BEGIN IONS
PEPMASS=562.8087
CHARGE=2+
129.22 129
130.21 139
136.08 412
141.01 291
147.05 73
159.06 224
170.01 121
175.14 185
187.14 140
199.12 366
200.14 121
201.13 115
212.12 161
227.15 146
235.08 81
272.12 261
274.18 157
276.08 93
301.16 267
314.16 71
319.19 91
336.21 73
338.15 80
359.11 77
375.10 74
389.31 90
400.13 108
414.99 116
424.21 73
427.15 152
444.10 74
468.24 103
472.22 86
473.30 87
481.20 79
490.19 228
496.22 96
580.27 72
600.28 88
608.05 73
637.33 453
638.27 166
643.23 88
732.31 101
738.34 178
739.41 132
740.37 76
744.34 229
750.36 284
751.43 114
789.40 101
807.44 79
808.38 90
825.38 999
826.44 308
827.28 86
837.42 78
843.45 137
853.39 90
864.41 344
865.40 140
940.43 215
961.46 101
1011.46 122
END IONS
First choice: IWSTFTTLR [0.99]
Modifications: none; Chemical formula: C53H81N13O14; Mass error: +0.2 ppm; Explained intensity: 36%; Backbone bonds with an ion: 8 of 8; Protein: ATP-dependent dethiobiotin synthetase BioD (bioD, Q114H6); Organism: Trichodesmium erythraeum; Residues the ladder does not order: none
Fragment ions:
y1	175.14
y3	389.31
y4	490.19
y5	637.33
y5++	319.19
y6	738.34
y7	825.38
y8	1011.46
b7	837.42
y4-H2O	472.22
y7-H2O	807.44
y7-NH3	808.38
a2	272.12
a3	359.11
immonium W	159.06
y5 isotope	638.27
y7 isotope	826.44

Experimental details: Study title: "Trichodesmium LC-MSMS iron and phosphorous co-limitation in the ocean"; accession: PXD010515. The biological material was derived from Trichodesmium erythraeum IMS101. Sample details: strain: IMS101. Enzyme: trypsin. Spectra were acquired on Orbitrap Fusion. Low-resolution MS/MS; allow 0.5 m/z on fragment masses.